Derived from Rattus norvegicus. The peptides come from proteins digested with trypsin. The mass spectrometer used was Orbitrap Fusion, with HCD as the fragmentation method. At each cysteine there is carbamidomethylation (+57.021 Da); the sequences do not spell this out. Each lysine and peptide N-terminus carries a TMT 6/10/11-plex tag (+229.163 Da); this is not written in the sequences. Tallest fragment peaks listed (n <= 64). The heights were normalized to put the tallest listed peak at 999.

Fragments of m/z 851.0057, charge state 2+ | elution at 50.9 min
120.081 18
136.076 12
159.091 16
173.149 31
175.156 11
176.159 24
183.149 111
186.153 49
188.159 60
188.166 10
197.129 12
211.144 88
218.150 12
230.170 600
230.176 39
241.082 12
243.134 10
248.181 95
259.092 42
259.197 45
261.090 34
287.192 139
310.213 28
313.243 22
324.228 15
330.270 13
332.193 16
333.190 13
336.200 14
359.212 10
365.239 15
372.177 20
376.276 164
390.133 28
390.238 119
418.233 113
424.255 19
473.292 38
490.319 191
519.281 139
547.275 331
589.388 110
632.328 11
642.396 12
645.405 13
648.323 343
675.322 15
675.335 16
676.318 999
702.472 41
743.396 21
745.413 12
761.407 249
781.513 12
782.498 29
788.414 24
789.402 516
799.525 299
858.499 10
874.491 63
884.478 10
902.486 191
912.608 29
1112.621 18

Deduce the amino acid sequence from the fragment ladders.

At charge 2+, a precursor m/z of 851.0057 gives a neutral mass of 1699.997 Da.

Reading from the C-terminal end, the y series starts at water plus a proton (19.018):
y1 376.276: +357.258 = K(+229.16)
y2 490.319: +114.043 = N
y3 589.388: +99.069 = V
y4 702.472: +113.084 = L/I
y5 799.525: +97.053 = P
y6 912.608: +113.083 = L/I
MH+ - last y ion: 788.40 = an open gap

Take a proton (1.007) as the start and read the b series from the N-terminus:
b1 287.192: +286.185 = G with the terminal +229.16
b2 418.233: +131.041 = M
b3 547.275: +129.042 = E
b4 676.318: +129.043 = E
b5 789.402: +113.084 = L/I
b6 902.486: +113.084 = L/I
b8 1112.621: +210.135 = tentatively L/I + P, order unknown
Interval from the last b ion to the full peptide (MH+ less H2O): 570.37 = an open gap

Calculated mass 1699.995 Da; matched peptide GMEELIPLVNK. Note that the steps do not separate L from I.

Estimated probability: 99%
Ion assignments:
183.149 → internal-IP-CO
211.144 → internal-IP
230.170 → intact tag
241.082 → internal-EE-H2O
243.134 → internal-EL
259.092 → internal-EE
259.197 → a1
261.090 → internal-ME
287.192 → b1
310.213 → internal-PLV
324.228 → internal-LIP
372.177 → internal-EEL
376.276 → y1
390.133 → internal-MEE
390.238 → a2
418.233 → b2
424.255 → internal-PLVN
473.292 → y2-NH3
490.319 → y2
519.281 → a3
547.275 → b3
589.388 → y3
642.396 → y9 2+
648.323 → a4
676.318 → b4
702.472 → y4
761.407 → a5
782.498 → y5-NH3
789.402 → b5
799.525 → y5
874.491 → a6
884.478 → b6-H2O
902.486 → b6
912.608 → y6
1112.621 → b8